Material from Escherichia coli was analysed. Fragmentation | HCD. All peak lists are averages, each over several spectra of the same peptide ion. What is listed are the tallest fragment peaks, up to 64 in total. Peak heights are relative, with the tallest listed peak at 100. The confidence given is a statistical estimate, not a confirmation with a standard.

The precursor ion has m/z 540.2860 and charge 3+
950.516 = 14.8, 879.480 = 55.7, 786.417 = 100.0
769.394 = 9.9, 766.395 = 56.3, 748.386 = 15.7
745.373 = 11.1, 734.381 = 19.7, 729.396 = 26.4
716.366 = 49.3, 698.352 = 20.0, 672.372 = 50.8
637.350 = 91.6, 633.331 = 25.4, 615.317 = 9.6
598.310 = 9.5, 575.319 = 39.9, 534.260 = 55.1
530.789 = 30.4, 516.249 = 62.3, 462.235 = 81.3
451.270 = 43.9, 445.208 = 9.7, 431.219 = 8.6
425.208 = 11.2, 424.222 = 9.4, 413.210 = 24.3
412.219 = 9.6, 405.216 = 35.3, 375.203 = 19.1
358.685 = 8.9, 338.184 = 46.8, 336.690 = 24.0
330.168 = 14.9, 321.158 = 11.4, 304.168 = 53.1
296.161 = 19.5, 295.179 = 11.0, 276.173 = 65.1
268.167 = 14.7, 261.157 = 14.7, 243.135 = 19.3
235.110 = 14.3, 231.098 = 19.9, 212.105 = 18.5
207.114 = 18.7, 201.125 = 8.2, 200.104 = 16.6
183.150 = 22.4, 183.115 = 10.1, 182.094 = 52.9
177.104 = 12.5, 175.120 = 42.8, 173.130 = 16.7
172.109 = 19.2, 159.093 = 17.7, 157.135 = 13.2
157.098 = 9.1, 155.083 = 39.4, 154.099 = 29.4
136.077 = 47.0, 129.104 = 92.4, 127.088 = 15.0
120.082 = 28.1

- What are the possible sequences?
  (+57.02)-VFTEVTVGGPLSNNK
Confidence: 99%

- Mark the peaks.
  261.157 [y2 +NK] | 375.203 [y3 +N] | 462.235 [y4 +S] | 575.319 [y5 +L] | 672.372 [y6 +P] | 336.690 [y6++] | 729.396 [y7 +G] | 786.417 [y8 +G] | 157.098 [b1 +(+57.02)-V] | 304.168 [b2 +F] | 405.216 [b3 +T] | 534.260 [b4 +E] | 633.331 [b5 +V] | 734.381 [b6 +T] | 445.208 [y4-NH3] | 769.394 [y8-NH3] | 516.249 [b4-H2O] | 615.317 [b5-H2O] | 716.366 [b6-H2O] | 129.104 [a1] | 276.173 [a2] | 127.088 [internal GP-CO] | 155.083 [internal GP] | 173.130 [internal VT-CO] | 183.115 [internal VT-H2O] | 201.125 [internal VT] | 212.105 [internal GGP] | 231.098 [internal TE] | 268.167 [internal GPL] | 330.168 [internal TEV] | 412.219 [internal PLSN] | 431.219 [internal TEVT] | 120.082 [Imm-F]

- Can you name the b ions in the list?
  b1, b2, b3, b4, b5 and b6.

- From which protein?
  Pyruvate kinase II (pykA, P21599), residues 146 to 160.

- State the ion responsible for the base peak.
  Identity of m/z 786.417: y8 - the last 8 residues (GGPLSNNK), charge 1+.